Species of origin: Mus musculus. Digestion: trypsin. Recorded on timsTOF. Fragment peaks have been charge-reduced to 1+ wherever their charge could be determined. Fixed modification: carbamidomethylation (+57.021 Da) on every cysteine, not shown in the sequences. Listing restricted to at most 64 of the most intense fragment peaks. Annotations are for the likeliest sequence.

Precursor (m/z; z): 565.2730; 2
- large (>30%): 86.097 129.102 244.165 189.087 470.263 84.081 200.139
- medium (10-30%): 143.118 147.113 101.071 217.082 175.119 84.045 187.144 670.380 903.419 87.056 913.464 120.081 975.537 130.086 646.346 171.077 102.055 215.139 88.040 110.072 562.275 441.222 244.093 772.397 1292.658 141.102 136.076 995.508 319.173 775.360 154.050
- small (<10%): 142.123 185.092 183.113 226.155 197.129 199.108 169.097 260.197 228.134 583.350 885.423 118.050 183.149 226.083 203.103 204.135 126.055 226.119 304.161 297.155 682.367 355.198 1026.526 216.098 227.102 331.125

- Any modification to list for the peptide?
  None to report.

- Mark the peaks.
  147.113 y1 +K, 244.165 y2 +P, 470.263 y4 +PE, 583.350 y5 +L, 670.380 y6 +S, 913.464 y8 +NE, 217.082 b2 +SE, 331.125 b3 +N, 129.102 y1-H2O, 130.086 y1-NH3, 226.155 y2-H2O, 355.198 y3-H2O, 189.087 a2, 84.045 imm E-H2O, 84.081 imm K-NH3, 86.097 imm L/I, 87.056 imm N, 102.055 imm E

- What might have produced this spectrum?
  SENESLPEPK - firm

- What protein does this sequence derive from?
  MICOS complex subunit Mic27 (Apool, Q78IK4), residues 187 to 196.

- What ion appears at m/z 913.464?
  At m/z 913.464: y8, corresponding to the last 8 residues (NESLPEPK), charge 1+.

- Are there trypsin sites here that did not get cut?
  None.

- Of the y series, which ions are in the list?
  y1, y2, y4, y5, y6 and y8.